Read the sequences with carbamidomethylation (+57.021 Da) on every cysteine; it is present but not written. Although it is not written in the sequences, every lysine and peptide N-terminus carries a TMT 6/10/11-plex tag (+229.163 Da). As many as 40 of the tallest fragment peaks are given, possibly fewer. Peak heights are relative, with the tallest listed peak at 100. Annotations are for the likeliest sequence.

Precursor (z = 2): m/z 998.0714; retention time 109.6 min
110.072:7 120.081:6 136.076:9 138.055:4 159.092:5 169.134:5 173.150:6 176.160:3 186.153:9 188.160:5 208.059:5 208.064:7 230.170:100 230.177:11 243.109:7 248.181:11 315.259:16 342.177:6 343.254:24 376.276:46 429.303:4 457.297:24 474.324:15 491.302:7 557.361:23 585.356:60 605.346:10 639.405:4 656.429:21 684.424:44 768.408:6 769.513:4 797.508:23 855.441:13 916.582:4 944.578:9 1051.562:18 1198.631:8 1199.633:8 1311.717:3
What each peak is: 376.28 y(1), 491.30 y(2), 605.35 y(3), 768.41 y(4), 855.44 y(5), 1051.56 y(7), 1198.63 y(8), 1311.72 y(9), 343.25 b(1), 457.30 b(2), 585.36 b(3), 684.42 b(4), 797.51 b(5), 944.58 b(6), 315.26 a(1), 429.30 a(2), 557.36 a(3), 656.43 a(4), 769.51 a(5), 916.58 a(6), 243.11 int NQ, 342.18 int NQV, 120.08 immonium F, 136.08 immonium Y, 230.17 tag ion, 1199.63 y(8) M+1
Suggested sequence: LNQVIFPVSYNDK (0.99)
Elemental formula: C87[13C]8H149N19[15N]2O25
Monoisotopic mass: 1994.1243 Da
Precursor error: +2.0 ppm
Bond coverage: 11 of 12
Species: Homo sapiens
Neutral mass: 1994.128 Da
Residues whose order the peaks leave open: P7-V8

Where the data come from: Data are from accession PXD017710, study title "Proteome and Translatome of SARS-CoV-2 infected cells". Taxonomy: Homo sapiens. Sample conditions: run type: fraction series; material: cells; fraction: 6. Digested with trypsin. The instrument was Q Exactive HF, and the fragmentation method was HCD.